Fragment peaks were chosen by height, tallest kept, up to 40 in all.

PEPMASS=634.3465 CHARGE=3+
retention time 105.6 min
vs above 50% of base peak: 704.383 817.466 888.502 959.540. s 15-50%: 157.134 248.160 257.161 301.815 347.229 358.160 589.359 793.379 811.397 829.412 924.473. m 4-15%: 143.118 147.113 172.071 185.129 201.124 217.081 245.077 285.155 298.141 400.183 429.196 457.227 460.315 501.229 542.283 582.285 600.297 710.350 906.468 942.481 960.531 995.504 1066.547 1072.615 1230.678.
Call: GGGLDTVAGTLAALDEIVTK
Confidence: near certain, 99%
Alternative assignments: none
Modified residues: none; Precursor mass error: +1.2 ppm; Share of listed intensity explained: 91%; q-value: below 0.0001; Protein: protein disulfide-isomerase (SMACR_02589, A0A8S8ZYZ5); Taxon: Sordaria macrospora; Specificity: one end was not made by the enzyme; Residues the ladder does not order: G9-T10
Fragment ions:
147.113 → y_1
157.134 → internal-LA-CO
172.071 → b_3
185.129 → internal-LA
201.124 → internal-TV
217.081 → internal-DT
245.077 → internal-DE
248.160 → y_2
257.161 → a_4
285.155 → b_4
347.229 → y_3
358.160 → internal-LDE
400.183 → b_5
429.196 → internal-ALDE
457.227 → internal-DEIV
460.315 → y_4
501.229 → b_6
582.285 → b_7-H2O
589.359 → y_5
600.297 → b_7
704.383 → y_6
710.350 → b_9-H2O
811.397 → b_10-H2O
817.466 → y_7
829.412 → b_10
888.502 → y_8
924.473 → b_11-H2O
942.481 → b_11
959.540 → y_9
995.504 → b_12-H2O
1066.547 → b_13-H2O
1072.615 → y_10
1230.678 → y_12

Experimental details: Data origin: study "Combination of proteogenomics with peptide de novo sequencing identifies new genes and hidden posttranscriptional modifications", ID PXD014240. The material is from Sordaria macrospora. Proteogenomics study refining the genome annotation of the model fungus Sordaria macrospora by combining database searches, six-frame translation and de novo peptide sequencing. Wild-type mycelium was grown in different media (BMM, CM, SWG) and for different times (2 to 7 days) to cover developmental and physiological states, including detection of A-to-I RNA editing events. Conditions of this sample: strain: R19027 (wild type); genotype: wild type; genome: PRJNA391581; material: mycelium; time: 7 days; medium: BMM liquid medium; method: trypsin digestion, pH 8. The proteins underwent trypsin digestion.